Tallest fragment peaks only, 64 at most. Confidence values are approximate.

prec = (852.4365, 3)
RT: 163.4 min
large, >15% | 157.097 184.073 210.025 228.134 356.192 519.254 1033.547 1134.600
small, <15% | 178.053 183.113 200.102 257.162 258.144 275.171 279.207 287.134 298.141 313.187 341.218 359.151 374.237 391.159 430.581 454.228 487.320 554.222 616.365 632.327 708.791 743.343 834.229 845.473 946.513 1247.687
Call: (carb)-LAQYFQDLSAQLTSTTQELVQK (0.90)
Mods: carbamylation on the N-terminus
Chemical formula: C112H179N29O39
Calculated monoisotopic mass: 2554.2915 Da
Error: -1.5 ppm
Matched intensity: 57%
Bonds covered: 13 of 21
Observed mass: 2554.288 Da
Residues whose order the peaks leave open: F5-Q11, T16-Q17, Q21-K22
Ion assignments:
m/z 275.171: y2
m/z 374.237: y3
m/z 487.320: y4
m/z 616.365: y5
m/z 845.473: y7
m/z 946.513: y8
m/z 1033.547: y9
m/z 1134.600: y10
m/z 1247.687: y11
m/z 157.097: b1
m/z 228.134: b2
m/z 356.192: b3
m/z 519.254: b4
m/z 257.162: y2-H2O
m/z 258.144: y2-NH3
m/z 200.102: internal-AQ
m/z 287.134: internal-SAQ
m/z 313.187: internal-AQL
m/z 341.218: internal-LVQ
m/z 391.159: internal-FQD
m/z 554.222: internal-YFQD

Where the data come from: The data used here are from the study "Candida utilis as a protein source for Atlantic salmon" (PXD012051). This sample is of Salmo salar origin. Experimental condition: material: blood plasma. Protease for the digest: trypsin. The experiment used Q Exactive as its mass spectrometer.